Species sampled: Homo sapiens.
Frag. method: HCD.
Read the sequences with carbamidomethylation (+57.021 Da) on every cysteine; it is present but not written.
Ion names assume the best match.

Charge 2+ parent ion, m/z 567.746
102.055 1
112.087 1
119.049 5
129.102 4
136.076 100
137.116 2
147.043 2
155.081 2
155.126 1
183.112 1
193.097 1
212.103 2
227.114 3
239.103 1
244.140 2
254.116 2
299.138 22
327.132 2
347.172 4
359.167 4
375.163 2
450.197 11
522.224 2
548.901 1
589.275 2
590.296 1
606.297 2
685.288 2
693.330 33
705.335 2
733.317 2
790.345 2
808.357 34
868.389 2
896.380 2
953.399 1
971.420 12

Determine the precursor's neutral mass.
1133.477 Da, from (m/z − 1.00728) × 2.

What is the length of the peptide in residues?
Number of residues: 10.

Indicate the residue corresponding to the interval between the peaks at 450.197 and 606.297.
The interval measures 156.100 and matches arginine (R), residue mass 156.101.

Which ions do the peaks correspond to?
136.076 -> immonium Y, 808.357 -> y8, 693.330 -> y7, 299.138 -> a2, 971.420 -> y9, 450.197 -> y5, 359.167 -> int. DSR, 347.172 -> y7²⁺, 212.103 -> int. PGG, 375.163 -> int. PGGY, 244.140 -> int. SR, 896.380 -> b8, 606.297 -> y6, 790.345 -> y8-H2O, 327.132 -> b2, 589.275 -> y6-NH3, 685.288 -> b5, 155.081 -> int. PG, 868.389 -> a8, 953.399 -> y9-H2O, 112.087 -> immonium R-NH3, 239.103 -> y2

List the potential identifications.
YYDSRPGGYG
ID confidence: 99%
Alternatives: none

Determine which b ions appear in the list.
b2, b5 and b8.

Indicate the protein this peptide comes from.
RNA-binding protein 3 (RBM3, P98179), residues 117 to 126.